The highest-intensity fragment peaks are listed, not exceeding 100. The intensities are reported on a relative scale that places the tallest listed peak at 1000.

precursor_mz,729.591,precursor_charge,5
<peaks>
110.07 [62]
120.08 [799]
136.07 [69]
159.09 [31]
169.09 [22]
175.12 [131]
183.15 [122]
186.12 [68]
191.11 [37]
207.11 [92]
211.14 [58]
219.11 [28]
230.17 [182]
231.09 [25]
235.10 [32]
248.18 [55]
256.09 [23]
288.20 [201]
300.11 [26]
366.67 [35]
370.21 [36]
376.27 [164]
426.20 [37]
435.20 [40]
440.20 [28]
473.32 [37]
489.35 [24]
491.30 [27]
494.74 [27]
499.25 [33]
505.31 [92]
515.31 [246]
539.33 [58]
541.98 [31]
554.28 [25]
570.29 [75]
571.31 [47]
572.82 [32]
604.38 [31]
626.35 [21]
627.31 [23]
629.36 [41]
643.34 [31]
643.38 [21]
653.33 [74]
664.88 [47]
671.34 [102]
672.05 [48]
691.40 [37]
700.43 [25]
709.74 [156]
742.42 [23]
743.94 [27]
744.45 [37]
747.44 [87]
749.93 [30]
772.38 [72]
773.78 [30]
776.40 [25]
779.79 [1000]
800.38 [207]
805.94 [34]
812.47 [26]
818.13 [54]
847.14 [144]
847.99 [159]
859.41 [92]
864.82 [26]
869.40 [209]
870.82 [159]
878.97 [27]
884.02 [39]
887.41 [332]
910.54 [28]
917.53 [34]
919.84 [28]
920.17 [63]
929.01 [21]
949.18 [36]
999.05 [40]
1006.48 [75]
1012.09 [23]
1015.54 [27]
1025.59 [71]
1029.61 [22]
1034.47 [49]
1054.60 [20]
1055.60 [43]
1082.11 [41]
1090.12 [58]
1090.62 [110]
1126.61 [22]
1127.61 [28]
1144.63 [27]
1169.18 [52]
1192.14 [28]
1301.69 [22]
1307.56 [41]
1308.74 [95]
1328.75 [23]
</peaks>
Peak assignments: imm. F 120.08 | imm. Y 136.07 | y1 175.12 | int(PI-CO) 183.15 | a2 186.12 | int(FA-CO) 191.11 | int(SF-CO) 207.11 | int(PI) 211.14 | int(FA) 219.11 | cleaved tag 230.17 | int(TE) 231.09 | int(SF) 235.10 | y2 288.20 | int(SDP) 300.11 | b3 370.21 | b8-H2O++ 435.20 | b4 499.25 | y7++ 515.31 | y5-NH3 554.28 | b5 570.29 | y5 571.31 | y8++ 572.82 | y9++ 629.36 | a6 643.34 | int(PILYR) 643.38 | b6-H2O 653.33 | y10++ 664.88 | b6 671.34 | y16+++ 672.05 | y17+++ 709.74 | y18+++ 747.44 | y12++ 749.93 | a7 772.38 | y19+++ 779.79 | b7 800.38 | y20+++ 818.13 | y21+++ 847.14 | y14++ 847.99 | a8 859.41 | b8-H2O 869.40 | y22+++ 870.82 | b8 887.41 | y15-NH3++ 917.53 | y23+++ 919.84 | y23+++ 13C 920.17 | y16-NH3++ 999.05 | a9 1006.48 | y7 1029.61 | b9 1034.47 | y17-NH3++ 1055.60 | y8-NH3 1127.61 | y8 1144.63 | y19++ 1169.18 | b12 1307.56 | y10 1328.75
Suggested sequence: NVREATESFASDPILYRPVAVALDTK[TMT6plex]GPEIR 99%
Molecular formula: C159[13C]4H264N43[15N]O50
Theoretical neutral mass: 3642.9572 Da
Share of listed intensity explained: 77%
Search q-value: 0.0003
From protein: Pyruvate kinase PKM (Pkm, P52480)
Organism: Mus musculus
Observed mass: 3642.919 Da

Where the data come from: Sample: Mus musculus. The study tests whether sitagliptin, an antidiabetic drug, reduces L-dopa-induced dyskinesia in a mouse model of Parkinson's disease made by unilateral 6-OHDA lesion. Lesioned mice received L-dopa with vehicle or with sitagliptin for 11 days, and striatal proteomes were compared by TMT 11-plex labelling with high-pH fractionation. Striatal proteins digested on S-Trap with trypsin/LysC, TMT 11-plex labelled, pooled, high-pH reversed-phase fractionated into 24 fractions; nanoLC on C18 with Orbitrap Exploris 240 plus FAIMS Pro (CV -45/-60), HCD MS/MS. Digest: trypsin. Recorded with HCD fragmentation (instrument: Orbitrap Exploris 240).